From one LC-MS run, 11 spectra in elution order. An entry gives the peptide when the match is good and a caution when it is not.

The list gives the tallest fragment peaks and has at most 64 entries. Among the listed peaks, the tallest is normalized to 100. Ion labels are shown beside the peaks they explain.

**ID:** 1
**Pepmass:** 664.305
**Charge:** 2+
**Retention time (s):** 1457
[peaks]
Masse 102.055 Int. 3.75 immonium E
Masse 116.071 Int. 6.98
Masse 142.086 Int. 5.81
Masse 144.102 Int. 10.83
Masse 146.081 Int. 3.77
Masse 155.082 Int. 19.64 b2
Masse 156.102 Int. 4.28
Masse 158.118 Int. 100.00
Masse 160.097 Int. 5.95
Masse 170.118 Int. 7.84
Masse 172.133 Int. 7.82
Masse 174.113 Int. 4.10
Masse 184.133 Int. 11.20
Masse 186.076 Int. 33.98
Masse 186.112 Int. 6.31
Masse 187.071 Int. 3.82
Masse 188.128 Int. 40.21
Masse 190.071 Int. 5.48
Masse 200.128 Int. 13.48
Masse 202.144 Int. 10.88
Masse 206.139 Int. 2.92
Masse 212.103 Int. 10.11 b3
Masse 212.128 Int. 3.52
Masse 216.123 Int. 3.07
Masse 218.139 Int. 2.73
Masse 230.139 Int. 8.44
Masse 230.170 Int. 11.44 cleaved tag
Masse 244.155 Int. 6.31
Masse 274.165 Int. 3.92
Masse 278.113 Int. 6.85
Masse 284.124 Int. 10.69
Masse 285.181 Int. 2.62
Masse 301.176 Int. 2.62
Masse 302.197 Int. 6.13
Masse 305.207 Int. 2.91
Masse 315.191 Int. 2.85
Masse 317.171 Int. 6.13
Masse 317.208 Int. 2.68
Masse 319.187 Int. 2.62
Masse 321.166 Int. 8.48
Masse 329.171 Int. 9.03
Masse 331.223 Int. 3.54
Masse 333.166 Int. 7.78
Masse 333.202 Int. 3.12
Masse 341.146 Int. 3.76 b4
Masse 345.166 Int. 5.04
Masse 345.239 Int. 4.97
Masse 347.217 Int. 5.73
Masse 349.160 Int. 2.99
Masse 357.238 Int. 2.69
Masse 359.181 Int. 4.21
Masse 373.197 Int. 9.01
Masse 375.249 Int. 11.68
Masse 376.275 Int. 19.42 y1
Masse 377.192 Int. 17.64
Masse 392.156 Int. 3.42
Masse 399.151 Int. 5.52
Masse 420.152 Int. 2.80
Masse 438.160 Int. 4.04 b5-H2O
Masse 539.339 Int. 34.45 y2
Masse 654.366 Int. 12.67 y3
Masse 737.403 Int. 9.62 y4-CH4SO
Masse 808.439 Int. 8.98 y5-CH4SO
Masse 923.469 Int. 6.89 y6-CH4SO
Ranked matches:
  GPGEDAM[Oxidation]DYK[TMT6plex] - 0.99
Order not shown by the fragments: G1-P2, D5-M7

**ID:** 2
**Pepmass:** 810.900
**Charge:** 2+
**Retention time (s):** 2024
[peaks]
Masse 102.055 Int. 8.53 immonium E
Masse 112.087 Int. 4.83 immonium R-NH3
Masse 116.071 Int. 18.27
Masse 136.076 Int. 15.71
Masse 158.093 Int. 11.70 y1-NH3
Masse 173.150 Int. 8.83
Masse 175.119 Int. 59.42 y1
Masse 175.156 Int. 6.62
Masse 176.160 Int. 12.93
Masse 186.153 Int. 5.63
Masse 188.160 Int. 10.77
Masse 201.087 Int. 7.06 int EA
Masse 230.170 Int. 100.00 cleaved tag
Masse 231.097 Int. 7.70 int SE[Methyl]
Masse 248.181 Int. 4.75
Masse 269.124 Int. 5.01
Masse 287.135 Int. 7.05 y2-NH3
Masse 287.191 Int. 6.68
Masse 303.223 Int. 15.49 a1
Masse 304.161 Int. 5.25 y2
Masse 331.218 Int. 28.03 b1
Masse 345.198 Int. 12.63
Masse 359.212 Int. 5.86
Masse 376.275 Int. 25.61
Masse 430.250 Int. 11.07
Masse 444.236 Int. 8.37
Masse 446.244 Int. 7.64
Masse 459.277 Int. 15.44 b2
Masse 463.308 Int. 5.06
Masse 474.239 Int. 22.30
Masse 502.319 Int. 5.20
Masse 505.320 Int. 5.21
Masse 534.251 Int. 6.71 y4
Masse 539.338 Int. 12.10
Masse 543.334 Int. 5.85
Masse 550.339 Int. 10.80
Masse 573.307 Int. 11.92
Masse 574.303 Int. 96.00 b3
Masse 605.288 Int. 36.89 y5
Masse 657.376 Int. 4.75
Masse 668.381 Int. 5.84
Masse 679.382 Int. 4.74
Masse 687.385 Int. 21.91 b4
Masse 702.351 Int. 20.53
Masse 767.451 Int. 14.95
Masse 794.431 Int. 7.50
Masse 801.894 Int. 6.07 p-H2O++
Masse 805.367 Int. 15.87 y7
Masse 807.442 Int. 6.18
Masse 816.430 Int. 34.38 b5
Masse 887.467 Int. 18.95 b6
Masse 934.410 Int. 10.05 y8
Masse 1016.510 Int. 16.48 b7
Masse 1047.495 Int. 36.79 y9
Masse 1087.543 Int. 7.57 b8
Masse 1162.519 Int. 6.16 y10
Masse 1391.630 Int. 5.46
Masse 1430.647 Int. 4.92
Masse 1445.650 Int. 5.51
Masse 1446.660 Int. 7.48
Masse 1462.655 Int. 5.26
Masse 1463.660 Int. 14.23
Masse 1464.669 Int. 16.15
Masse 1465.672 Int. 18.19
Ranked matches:
  [TMT6plex]-TQDIEAEASE[Methyl]ER - 0.85
Order not shown by the fragments: S9-E10

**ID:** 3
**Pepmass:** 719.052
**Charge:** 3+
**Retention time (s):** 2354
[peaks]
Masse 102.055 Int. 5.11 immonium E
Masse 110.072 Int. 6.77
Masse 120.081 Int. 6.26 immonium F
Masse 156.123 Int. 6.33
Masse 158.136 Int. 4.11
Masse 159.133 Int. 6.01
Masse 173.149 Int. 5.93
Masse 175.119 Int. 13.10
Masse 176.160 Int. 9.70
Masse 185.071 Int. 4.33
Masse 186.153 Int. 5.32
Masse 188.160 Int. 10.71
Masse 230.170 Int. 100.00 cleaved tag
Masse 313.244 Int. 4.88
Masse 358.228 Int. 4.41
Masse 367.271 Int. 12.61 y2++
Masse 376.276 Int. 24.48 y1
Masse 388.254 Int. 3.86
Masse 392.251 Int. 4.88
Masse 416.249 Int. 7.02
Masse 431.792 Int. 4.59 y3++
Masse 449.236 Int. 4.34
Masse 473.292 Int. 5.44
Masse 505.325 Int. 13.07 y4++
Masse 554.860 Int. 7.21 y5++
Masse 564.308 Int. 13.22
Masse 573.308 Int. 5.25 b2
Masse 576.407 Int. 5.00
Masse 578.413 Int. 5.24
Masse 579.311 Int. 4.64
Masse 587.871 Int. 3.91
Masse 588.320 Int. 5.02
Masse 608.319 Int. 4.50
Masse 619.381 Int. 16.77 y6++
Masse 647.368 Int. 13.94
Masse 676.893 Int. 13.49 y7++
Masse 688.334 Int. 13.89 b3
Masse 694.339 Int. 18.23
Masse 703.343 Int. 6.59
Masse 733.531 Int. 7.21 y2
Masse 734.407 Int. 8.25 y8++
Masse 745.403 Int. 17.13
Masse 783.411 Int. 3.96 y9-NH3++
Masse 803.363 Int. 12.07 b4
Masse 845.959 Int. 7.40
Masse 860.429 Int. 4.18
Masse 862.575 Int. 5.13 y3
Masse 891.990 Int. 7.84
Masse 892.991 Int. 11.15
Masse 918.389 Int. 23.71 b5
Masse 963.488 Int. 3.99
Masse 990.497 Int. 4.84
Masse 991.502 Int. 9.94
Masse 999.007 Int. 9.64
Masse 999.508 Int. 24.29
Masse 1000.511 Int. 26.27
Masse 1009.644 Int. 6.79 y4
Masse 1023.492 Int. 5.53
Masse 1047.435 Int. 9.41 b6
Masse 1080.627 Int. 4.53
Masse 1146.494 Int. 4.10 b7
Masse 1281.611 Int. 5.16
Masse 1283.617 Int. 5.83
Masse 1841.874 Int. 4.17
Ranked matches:
  [TMT6plex]-DK[Succinyl]DDDEVFEK[TMT6plex]K[TMT6plex] - 0.90
Order not shown by the fragments: D1-K2

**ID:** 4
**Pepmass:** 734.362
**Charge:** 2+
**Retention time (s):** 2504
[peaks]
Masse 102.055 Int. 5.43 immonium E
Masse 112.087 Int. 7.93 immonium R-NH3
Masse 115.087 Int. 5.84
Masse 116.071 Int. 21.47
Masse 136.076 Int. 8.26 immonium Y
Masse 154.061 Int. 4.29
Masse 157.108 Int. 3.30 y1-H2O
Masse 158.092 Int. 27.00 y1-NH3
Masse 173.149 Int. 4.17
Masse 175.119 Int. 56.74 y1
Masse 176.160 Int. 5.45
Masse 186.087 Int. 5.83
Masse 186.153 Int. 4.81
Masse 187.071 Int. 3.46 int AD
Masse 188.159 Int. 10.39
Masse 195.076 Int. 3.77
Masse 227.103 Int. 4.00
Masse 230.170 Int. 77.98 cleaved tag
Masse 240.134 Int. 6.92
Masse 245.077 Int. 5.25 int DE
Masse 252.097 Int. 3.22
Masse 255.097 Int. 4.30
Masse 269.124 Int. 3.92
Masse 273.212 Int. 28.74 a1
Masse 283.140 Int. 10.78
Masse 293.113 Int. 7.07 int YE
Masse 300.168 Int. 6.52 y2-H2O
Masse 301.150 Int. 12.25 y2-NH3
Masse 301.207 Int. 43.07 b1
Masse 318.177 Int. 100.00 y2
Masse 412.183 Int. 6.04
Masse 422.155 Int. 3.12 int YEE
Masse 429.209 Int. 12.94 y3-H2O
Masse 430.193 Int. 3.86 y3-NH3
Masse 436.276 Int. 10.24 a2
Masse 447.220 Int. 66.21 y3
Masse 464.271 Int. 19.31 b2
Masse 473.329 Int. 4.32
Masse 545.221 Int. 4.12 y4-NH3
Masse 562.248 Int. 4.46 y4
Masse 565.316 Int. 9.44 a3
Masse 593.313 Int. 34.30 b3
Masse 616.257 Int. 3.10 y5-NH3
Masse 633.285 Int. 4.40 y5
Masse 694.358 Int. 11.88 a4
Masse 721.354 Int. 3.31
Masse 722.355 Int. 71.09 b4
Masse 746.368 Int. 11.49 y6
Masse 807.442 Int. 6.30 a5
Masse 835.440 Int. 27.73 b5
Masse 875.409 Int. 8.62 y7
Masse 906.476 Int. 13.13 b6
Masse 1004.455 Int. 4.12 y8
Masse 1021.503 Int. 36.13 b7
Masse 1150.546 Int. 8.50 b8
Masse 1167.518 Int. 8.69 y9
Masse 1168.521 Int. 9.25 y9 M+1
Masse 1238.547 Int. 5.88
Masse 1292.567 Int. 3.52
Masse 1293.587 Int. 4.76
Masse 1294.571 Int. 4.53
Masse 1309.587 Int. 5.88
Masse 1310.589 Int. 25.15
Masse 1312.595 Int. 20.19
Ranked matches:
  [TMT6plex]-AYEEIADEE[Methyl]R - 0.90
Order not shown by the fragments: none

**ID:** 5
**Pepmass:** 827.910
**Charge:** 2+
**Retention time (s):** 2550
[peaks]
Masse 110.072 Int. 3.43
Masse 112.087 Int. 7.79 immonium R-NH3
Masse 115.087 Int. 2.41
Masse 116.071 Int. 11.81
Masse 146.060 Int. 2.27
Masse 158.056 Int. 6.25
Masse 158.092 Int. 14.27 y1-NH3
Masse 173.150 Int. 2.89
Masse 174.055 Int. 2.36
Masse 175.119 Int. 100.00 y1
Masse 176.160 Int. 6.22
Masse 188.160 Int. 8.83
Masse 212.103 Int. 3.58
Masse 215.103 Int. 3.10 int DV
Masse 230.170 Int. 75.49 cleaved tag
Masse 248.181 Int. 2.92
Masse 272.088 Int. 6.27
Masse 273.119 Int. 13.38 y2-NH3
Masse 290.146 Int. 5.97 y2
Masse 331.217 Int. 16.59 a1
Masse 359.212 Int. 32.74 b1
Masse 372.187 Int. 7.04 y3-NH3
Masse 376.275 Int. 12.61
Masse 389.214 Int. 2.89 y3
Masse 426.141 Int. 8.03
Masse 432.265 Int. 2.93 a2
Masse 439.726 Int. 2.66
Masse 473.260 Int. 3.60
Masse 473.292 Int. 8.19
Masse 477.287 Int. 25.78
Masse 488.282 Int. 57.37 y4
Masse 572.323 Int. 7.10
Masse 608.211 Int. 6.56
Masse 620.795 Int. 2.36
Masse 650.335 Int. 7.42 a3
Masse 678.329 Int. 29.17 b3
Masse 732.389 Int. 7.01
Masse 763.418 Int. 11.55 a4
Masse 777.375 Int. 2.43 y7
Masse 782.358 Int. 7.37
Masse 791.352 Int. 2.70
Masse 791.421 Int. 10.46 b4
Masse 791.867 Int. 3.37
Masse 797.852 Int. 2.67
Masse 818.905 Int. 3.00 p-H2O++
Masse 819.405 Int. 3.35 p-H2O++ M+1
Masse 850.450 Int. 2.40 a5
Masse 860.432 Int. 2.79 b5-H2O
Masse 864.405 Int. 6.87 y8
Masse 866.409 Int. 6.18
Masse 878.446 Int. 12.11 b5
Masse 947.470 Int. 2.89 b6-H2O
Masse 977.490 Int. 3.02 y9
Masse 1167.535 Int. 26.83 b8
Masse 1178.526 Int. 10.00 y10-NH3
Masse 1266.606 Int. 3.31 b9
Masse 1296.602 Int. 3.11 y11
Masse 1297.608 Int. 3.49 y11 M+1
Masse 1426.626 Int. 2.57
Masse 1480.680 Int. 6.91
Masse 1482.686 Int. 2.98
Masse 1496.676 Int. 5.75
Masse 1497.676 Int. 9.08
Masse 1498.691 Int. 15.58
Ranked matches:
  [TMT6plex]-ETW[Dioxidation]LSSSDVVDR - 0.90
Order not shown by the fragments: T2-W3, S6-D8

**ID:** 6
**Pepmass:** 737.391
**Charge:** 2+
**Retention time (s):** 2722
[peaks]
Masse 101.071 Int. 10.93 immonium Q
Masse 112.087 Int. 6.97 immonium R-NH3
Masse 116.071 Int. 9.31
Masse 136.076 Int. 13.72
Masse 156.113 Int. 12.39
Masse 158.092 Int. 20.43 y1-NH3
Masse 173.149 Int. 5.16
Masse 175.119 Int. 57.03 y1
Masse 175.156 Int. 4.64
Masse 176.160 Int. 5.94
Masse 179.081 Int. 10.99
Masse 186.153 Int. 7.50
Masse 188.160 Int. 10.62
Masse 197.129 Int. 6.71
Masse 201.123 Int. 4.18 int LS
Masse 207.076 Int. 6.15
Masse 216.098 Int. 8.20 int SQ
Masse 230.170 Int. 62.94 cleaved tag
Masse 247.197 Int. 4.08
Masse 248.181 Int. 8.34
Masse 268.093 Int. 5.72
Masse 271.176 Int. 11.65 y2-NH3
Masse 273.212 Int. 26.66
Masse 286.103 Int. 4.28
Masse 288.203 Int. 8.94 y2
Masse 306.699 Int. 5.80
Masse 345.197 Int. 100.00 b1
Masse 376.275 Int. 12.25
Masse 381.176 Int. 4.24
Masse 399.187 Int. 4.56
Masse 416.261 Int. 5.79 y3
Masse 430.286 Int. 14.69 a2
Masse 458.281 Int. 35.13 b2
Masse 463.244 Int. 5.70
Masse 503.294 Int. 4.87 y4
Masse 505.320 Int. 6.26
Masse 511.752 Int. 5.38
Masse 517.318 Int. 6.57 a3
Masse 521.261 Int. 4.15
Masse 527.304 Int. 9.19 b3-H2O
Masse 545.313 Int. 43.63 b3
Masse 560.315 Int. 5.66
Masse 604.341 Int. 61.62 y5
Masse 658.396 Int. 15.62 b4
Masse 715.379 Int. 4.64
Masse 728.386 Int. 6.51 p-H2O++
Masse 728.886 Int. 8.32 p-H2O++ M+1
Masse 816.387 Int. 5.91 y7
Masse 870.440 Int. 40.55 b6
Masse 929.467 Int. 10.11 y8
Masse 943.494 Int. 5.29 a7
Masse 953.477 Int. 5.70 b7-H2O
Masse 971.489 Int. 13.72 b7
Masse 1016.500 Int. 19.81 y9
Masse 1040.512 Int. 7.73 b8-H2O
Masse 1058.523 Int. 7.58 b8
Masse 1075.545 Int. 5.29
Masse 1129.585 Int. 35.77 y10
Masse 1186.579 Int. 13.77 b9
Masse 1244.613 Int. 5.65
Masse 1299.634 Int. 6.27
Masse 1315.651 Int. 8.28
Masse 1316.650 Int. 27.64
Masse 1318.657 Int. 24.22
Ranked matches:
  [TMT6plex]-DLSID[Dehydrated]DTSQIR - 0.45
  [TMT6plex]-DLSIDD[Dehydrated]TSQIR - 0.45
The doubt is over which residue is modified.

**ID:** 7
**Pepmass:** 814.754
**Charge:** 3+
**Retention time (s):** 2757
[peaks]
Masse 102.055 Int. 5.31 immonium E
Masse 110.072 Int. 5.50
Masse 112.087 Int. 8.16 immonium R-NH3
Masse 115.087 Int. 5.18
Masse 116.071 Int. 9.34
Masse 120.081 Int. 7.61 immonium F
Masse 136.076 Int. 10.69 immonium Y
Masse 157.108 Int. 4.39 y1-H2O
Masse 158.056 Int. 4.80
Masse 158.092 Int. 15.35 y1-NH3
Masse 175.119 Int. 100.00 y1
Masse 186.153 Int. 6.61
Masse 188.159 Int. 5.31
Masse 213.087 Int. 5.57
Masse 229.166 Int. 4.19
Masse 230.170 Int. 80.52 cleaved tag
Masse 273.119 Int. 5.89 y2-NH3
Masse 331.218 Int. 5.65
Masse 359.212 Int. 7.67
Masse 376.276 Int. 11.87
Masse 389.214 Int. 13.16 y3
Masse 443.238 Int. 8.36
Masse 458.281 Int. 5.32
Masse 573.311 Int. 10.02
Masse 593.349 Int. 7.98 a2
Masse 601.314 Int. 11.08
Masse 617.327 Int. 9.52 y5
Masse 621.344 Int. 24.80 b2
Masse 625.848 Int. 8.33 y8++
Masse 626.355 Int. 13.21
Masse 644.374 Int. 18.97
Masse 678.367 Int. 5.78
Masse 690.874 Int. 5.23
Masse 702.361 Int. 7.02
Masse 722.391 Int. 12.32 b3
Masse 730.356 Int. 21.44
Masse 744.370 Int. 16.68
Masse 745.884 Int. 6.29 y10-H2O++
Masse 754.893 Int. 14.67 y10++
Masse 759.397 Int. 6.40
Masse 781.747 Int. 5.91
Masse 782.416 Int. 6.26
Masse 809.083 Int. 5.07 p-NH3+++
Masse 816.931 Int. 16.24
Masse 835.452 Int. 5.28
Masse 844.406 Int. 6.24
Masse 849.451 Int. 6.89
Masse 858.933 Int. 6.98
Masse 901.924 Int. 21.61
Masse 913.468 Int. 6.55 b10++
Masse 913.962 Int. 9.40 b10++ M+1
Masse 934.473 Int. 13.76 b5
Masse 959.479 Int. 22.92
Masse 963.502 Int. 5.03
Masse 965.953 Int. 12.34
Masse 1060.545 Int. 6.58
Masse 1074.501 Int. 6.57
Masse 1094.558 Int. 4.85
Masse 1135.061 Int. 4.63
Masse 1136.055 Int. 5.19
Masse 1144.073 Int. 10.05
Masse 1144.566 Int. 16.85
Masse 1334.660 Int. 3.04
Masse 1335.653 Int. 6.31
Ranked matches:
  [TMT6plex]-YK[Succinyl]TPDEEFK[TMT6plex]EVEVDR - 0.90
Order not shown by the fragments: Y1-K2, P4-D5, F8-E10, V11-E12, V13-D14

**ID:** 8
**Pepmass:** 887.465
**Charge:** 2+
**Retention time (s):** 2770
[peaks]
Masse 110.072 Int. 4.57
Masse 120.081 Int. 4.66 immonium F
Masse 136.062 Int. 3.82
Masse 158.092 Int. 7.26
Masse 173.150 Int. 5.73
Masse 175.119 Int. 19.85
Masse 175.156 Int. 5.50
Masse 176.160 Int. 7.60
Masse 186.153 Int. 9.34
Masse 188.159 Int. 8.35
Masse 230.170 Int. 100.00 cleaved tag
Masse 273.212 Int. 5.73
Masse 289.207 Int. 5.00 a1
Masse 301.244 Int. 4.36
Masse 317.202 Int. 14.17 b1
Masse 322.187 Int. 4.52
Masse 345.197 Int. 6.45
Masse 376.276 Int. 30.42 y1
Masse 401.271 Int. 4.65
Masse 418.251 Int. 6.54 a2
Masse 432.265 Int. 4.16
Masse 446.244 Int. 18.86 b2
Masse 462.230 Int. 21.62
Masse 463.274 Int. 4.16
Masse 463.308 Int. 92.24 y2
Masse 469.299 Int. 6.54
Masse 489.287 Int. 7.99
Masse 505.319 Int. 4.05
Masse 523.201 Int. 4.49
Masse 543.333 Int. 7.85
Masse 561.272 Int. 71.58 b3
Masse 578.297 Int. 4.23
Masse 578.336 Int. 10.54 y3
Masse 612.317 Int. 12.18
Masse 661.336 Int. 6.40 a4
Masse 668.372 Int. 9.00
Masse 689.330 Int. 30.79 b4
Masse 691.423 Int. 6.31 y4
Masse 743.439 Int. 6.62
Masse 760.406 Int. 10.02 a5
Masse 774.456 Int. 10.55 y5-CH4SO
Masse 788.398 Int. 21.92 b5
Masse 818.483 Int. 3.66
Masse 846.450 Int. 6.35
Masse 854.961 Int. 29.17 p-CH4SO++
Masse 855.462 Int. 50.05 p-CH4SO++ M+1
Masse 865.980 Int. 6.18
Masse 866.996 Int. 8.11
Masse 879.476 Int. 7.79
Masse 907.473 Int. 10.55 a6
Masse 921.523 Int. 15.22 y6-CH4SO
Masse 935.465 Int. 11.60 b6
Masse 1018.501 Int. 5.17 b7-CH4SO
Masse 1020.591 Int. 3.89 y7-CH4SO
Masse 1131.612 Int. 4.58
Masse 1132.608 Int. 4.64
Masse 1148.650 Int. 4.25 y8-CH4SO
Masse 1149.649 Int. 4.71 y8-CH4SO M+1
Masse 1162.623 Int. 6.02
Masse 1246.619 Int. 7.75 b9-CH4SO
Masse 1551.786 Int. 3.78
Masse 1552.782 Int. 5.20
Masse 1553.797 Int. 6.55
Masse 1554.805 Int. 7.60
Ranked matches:
  [TMT6plex]-SEDQVFM[Oxidation]IDSK[TMT6plex] isolated at M+1 - 0.99
Order not shown by the fragments: none

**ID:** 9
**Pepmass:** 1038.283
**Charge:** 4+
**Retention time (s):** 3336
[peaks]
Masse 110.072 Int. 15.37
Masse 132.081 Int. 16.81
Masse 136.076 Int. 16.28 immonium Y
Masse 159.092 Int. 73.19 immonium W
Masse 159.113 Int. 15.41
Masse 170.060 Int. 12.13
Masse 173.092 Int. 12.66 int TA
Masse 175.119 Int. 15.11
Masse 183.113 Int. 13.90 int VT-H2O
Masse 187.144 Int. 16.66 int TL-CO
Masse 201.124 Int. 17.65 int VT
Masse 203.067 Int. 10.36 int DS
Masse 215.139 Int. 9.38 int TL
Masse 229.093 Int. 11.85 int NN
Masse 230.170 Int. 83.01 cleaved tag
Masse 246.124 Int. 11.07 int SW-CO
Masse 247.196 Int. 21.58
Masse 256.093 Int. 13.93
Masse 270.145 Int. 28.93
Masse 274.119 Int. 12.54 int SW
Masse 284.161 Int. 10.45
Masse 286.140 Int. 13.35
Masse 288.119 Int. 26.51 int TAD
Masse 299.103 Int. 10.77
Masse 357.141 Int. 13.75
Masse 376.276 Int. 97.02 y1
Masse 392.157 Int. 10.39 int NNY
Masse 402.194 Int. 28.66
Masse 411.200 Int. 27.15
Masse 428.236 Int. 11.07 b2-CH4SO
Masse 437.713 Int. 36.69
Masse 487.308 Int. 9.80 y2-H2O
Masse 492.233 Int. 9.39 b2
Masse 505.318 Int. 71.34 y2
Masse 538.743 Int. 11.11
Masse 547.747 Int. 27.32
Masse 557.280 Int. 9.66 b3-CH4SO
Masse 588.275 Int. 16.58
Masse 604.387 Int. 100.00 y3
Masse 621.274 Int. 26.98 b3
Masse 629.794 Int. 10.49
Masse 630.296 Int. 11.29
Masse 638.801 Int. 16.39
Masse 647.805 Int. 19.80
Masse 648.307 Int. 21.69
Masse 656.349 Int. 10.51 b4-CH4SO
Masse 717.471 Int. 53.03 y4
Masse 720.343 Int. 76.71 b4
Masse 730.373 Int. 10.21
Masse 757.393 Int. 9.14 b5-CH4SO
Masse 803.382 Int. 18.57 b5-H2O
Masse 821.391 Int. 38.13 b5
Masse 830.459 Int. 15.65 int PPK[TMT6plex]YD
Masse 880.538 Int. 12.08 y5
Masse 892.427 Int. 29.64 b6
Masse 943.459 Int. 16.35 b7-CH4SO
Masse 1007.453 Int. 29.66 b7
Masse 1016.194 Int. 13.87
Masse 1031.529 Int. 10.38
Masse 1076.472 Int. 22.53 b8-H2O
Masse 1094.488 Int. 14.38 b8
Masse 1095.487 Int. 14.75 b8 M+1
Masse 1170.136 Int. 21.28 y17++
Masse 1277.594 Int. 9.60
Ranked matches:
  [TMT6plex]-M[Oxidation]DEVTADSVTLSWEPPK[TMT6plex]YDGGSSINNYIVEK[TMT6plex] isolated at M+2 - 0.90
Order not shown by the fragments: M1-D2, V9-E14, P15-N26

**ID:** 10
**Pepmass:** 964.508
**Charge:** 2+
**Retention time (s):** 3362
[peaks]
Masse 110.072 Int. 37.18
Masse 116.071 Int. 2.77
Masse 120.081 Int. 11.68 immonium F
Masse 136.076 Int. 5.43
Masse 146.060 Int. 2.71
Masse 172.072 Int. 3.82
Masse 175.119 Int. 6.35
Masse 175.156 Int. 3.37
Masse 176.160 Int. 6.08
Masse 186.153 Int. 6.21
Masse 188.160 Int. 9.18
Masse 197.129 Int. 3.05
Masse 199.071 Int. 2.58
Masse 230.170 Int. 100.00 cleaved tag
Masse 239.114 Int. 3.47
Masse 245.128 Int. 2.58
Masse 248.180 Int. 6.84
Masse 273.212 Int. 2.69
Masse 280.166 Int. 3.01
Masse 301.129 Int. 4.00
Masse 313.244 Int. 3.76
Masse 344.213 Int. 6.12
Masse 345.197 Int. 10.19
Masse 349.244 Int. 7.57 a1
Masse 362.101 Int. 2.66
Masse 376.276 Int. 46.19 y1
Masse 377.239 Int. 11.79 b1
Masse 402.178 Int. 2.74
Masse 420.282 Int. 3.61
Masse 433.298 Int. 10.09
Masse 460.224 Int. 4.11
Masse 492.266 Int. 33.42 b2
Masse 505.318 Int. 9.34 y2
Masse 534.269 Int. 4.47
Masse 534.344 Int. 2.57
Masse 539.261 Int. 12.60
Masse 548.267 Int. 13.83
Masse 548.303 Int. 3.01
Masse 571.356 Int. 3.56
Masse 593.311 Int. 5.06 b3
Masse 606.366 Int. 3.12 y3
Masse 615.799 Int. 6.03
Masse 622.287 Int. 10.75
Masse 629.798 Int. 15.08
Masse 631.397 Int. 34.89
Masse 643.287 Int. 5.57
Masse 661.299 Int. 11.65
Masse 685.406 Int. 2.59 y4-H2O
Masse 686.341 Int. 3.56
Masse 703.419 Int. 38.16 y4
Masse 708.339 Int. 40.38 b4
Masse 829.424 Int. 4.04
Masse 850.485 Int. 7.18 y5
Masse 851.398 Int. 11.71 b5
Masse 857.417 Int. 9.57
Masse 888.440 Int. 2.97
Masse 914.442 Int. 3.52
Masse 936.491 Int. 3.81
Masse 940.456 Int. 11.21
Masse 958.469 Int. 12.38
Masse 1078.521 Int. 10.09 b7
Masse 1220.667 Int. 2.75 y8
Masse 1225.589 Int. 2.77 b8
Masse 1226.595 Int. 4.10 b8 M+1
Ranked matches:
  [TMT6plex]-FDTDE[Methyl]LNFPTEK[TMT6plex] - 0.90
Order not shown by the fragments: L6-N7

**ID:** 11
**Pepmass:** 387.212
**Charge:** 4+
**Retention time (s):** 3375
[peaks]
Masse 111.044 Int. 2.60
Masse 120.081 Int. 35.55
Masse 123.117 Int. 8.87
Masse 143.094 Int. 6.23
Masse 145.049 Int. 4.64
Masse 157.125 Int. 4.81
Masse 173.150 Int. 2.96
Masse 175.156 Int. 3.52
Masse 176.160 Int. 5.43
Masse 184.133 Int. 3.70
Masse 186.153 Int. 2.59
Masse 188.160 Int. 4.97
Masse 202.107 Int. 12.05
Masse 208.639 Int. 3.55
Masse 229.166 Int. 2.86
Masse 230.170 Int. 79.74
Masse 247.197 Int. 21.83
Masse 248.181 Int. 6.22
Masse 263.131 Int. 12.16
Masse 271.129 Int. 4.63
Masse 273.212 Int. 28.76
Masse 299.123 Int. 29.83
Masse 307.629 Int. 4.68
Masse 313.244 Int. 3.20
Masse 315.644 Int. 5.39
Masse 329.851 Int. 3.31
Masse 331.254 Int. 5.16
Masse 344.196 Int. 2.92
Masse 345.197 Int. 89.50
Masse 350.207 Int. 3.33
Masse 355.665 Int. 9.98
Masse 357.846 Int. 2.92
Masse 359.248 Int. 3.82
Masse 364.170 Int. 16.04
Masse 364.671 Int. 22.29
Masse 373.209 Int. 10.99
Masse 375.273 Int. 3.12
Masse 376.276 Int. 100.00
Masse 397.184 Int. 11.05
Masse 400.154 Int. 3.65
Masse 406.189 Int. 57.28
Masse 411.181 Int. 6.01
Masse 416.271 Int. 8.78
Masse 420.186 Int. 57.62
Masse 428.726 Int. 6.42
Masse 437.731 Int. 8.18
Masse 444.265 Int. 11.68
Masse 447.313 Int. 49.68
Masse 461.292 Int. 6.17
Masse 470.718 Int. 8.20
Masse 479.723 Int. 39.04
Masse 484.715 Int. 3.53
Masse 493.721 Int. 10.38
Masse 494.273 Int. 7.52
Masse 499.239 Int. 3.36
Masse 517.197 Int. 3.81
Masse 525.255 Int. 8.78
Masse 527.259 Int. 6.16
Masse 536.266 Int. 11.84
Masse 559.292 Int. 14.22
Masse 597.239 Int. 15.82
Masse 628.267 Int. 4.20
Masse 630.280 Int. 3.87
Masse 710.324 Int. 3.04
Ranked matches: no confident match

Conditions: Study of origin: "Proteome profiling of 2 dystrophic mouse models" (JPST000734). The sample analysed here came from Mus musculus. Sample conditions: strain: C57BL/6 background; material: tibialis anterior muscle; health: mixed: healthy and Duchenne muscular dystrophy models; time: 16 weeks of age; multiplexed genotypes: wild type, mdx, mdx52 (3 mice each); fraction: IEF fraction 16. Enzyme used for proteolysis: trypsin. Which instrument and fragmentation? Q Exactive and HCD.